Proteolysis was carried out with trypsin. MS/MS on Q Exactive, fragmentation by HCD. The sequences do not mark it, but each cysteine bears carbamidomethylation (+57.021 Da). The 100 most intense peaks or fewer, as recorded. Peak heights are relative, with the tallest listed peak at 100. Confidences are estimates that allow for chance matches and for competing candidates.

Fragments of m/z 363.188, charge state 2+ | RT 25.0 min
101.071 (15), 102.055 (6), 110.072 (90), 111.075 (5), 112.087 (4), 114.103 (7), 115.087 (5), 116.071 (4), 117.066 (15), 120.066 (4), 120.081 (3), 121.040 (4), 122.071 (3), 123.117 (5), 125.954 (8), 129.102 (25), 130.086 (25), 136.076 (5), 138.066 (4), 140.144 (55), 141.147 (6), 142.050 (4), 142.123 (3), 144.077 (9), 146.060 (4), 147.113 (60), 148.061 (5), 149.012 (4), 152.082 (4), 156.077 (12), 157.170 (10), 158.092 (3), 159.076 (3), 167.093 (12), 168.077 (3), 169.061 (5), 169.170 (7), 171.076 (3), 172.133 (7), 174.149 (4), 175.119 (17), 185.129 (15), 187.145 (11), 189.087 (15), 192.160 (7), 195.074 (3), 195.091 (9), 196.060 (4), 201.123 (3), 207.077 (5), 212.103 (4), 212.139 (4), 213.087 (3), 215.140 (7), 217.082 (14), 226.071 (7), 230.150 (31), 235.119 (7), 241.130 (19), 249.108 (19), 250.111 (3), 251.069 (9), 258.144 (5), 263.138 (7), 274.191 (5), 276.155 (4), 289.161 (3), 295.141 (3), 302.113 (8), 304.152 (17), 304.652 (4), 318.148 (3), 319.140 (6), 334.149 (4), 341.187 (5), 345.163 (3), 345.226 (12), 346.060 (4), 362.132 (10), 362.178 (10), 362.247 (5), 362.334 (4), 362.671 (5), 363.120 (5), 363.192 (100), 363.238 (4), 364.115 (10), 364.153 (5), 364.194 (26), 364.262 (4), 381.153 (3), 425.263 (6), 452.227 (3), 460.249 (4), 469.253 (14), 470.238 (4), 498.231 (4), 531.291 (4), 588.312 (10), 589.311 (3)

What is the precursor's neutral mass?
724.361 Da, which is the difference m/z − 1.00728 multiplied by 2.

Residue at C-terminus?
Arginine, i.e. R.

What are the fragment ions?
mz,ion
175.12,y1
274.19,y2
345.23,y3
460.25,y4
531.29,y5
588.31,y6
195.09,b2
381.15,b4
158.09,y1-NH3
167.09,a2
363.19,prec^2
110.07,immonium H
112.09,immonium R-NH3
111.08,immonium H isotope
589.31,y6 isotope

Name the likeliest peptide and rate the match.
HGADAVR (prob. 99%)